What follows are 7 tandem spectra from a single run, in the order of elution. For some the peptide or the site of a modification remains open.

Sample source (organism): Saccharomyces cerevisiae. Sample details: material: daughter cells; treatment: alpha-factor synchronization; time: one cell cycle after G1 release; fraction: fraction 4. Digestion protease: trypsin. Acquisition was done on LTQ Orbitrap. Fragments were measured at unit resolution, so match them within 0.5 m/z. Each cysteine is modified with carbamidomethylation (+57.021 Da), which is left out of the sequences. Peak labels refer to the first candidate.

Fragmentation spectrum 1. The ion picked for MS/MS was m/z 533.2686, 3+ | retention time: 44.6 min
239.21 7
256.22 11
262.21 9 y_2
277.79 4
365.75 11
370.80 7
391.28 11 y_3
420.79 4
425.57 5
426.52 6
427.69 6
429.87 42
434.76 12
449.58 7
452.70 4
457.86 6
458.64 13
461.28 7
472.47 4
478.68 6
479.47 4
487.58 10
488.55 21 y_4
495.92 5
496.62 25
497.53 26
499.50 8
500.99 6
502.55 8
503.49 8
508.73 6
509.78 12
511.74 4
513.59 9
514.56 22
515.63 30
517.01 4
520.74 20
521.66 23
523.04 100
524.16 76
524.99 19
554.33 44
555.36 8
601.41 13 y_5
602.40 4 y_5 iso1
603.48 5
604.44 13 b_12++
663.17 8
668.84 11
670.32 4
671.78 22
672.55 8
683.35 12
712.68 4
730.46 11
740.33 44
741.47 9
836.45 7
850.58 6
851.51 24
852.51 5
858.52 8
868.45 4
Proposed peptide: [+42.0106]-MASSVPGPIDLPESR
Match probability: 90%
Not ruled out: none close
Calculated monoisotopic mass: 1596.7818 Da

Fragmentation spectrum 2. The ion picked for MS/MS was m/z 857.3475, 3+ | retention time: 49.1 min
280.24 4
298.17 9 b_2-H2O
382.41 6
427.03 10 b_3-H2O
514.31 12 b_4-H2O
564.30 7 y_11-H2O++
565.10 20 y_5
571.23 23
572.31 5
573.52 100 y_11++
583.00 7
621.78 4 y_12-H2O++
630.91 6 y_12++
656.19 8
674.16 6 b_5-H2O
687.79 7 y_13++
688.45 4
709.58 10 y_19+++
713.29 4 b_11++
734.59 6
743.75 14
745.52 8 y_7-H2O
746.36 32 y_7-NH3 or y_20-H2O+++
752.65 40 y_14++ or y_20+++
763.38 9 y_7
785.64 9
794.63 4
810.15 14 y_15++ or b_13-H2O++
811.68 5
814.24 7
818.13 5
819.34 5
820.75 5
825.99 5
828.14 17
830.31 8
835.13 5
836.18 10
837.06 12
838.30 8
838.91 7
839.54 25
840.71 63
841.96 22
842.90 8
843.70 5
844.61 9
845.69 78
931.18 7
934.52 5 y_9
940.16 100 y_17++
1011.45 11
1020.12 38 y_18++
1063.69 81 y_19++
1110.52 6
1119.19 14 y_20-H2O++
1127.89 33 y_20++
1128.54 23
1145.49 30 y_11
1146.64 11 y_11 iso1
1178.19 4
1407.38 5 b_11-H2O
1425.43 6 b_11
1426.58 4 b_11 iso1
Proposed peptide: EWESCYPDENDPNGNPTGHSHK
Match probability: 99%
Not ruled out: none close
Calculated monoisotopic mass: 2569.0200 Da

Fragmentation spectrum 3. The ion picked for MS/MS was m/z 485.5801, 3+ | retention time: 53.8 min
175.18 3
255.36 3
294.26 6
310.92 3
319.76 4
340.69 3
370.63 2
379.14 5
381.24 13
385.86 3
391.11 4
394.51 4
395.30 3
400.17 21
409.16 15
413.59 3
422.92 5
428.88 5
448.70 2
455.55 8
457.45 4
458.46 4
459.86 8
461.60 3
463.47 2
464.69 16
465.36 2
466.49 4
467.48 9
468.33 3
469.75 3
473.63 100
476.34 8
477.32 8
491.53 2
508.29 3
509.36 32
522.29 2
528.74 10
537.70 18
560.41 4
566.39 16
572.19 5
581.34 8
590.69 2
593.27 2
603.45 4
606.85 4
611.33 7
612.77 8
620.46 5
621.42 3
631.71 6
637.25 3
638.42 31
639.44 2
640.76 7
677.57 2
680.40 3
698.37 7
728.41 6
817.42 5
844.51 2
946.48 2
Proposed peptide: none found

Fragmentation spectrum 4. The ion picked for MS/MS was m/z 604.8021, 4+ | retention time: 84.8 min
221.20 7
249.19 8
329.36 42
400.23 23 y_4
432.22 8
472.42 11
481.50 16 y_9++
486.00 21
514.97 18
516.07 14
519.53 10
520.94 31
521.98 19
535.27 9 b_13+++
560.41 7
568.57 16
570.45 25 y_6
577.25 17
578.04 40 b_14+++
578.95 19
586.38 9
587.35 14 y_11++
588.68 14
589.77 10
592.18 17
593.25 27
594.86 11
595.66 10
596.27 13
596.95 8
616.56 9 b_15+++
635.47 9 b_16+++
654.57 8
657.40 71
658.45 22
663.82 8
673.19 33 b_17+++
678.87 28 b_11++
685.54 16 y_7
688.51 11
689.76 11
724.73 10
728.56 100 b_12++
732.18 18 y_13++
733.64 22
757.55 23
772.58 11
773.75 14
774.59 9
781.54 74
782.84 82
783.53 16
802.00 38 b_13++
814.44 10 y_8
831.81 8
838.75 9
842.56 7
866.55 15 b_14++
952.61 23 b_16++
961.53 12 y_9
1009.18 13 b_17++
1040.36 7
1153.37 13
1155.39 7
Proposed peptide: FHTDIKPDECIVFEDGIPGVK
Match probability: 99%
Not ruled out: none close
Calculated monoisotopic mass: 2415.1780 Da

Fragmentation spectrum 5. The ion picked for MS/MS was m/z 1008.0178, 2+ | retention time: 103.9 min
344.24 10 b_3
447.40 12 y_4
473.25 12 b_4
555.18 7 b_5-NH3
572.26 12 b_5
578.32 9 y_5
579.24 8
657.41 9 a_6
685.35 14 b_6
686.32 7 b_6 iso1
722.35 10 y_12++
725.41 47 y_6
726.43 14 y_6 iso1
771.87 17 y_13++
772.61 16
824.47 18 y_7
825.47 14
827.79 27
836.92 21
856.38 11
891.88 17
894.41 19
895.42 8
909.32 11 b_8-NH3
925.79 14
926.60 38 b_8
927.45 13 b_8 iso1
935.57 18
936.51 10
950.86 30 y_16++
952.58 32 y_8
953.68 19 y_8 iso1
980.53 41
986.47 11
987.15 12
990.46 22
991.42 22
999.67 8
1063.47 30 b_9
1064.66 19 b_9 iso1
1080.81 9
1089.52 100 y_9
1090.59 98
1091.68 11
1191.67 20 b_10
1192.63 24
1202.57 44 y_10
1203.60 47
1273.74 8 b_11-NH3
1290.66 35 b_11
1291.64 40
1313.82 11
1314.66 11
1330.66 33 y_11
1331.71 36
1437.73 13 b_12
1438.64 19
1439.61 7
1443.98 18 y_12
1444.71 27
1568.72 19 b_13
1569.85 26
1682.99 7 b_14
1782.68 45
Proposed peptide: DLDEVLQIHQVFMNVSK
Match probability: 99%
Not ruled out: none close
Calculated monoisotopic mass: 2014.0194 Da

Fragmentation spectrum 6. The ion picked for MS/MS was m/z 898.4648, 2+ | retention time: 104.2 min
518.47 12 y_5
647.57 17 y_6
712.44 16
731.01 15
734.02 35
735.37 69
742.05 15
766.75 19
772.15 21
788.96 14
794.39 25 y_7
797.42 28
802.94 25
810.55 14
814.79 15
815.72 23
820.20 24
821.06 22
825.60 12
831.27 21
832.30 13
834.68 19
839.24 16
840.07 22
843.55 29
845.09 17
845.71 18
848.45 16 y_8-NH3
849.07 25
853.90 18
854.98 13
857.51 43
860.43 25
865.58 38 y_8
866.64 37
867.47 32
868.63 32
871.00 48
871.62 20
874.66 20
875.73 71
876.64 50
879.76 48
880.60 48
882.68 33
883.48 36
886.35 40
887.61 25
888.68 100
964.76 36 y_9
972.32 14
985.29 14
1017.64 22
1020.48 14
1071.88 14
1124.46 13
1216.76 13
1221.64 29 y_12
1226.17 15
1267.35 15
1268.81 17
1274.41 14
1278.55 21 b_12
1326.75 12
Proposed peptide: FANLEASVVAFEGSINK
Match probability: 90%
Not ruled out: none close
Calculated monoisotopic mass: 1794.9152 Da

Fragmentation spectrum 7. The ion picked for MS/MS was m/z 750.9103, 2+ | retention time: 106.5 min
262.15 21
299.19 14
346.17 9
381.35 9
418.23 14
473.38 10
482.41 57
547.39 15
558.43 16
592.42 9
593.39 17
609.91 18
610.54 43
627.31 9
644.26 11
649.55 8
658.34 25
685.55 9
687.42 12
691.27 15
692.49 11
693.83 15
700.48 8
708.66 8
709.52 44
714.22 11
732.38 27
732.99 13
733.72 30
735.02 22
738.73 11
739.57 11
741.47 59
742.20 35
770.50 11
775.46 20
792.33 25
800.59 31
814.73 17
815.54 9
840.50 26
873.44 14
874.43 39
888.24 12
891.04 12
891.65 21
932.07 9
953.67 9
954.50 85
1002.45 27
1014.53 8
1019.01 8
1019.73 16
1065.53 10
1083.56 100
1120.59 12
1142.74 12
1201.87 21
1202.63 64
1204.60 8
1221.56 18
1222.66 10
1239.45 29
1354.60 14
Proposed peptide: unidentified